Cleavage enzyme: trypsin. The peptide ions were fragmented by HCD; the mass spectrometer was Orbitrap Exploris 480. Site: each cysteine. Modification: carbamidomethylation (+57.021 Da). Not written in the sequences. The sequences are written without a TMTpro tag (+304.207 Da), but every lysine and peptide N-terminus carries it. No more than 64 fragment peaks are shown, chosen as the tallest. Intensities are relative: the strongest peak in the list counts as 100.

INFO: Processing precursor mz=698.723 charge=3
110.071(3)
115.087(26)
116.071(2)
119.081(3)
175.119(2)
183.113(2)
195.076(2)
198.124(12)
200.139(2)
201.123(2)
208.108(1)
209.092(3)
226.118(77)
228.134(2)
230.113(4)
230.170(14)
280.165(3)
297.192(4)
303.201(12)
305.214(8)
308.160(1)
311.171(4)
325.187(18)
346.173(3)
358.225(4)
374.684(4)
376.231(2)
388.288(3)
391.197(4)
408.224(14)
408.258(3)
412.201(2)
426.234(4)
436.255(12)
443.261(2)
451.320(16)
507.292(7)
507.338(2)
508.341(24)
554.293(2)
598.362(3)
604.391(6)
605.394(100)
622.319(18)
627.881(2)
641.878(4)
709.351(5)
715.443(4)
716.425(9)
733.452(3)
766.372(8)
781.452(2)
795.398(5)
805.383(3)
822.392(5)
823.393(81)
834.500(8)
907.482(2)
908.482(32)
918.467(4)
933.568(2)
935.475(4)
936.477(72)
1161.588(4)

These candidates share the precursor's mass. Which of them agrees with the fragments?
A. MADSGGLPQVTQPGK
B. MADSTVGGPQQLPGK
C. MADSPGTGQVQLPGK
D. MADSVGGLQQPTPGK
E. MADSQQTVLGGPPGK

It is A, MADSGGLPQVTQPGK. Matched ions (b and y): 15 for A, 8 for B, 8 for C, 8 for D and 8 for E.

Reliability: secure
Fragment annotation: int VT-H2O at 183.113; int PQ-CO at 198.124; int QV-CO at 200.139; int VT at 201.123; int PQ at 226.118; int QV at 228.134; int TQ at 230.113; y3++ at 303.201; intact tag at 305.214; int PQV at 325.187; a1 at 408.258; int PQVT at 426.234; b1 at 436.255; y1 at 451.320; b2 at 507.292; y2 at 508.341; int PQVTQ at 554.293; y3 at 605.394; b3 at 622.319; b4 at 709.351; y4-H2O at 715.443; y4-NH3 at 716.425; y4 at 733.452; b5 at 766.372; a6 at 795.398; b6-H2O at 805.383; b6 at 823.393; y5 at 834.500; a7 at 908.482; b7-H2O at 918.467; y6 at 933.568; b7 at 936.477; b9 at 1161.588